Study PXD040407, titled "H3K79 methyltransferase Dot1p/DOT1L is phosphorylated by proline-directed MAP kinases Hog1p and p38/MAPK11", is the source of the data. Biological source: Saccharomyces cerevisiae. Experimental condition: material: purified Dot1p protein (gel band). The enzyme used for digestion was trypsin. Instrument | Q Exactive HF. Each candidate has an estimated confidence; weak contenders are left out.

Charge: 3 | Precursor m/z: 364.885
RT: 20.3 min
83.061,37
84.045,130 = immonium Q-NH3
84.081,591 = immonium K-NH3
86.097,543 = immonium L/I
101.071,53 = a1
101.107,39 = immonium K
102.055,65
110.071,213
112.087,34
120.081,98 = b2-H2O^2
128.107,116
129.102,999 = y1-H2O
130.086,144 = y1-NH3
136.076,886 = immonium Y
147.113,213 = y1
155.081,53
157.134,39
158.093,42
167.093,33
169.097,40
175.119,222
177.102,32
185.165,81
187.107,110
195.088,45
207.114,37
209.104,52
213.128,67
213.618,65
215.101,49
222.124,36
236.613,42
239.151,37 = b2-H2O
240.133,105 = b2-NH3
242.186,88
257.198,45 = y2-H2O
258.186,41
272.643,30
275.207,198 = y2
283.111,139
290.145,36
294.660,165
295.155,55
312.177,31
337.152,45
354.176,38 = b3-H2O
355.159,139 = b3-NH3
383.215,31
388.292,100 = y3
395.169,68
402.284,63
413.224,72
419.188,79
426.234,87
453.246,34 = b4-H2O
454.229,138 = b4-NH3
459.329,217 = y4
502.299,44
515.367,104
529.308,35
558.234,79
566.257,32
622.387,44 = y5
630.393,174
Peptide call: QKDVYALKK 0.99
Modifications: none
Calculated monoisotopic mass: 1091.6339 Da
Intensity explained: 61%
Bond coverage: 5 of 8
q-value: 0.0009
Protein: Serine/threonine-protein kinase PTK2/STK2 (PTK2, P47116)
Precursor neutral mass: 1091.633 Da
Residues whose order the peaks leave open: Q1-V4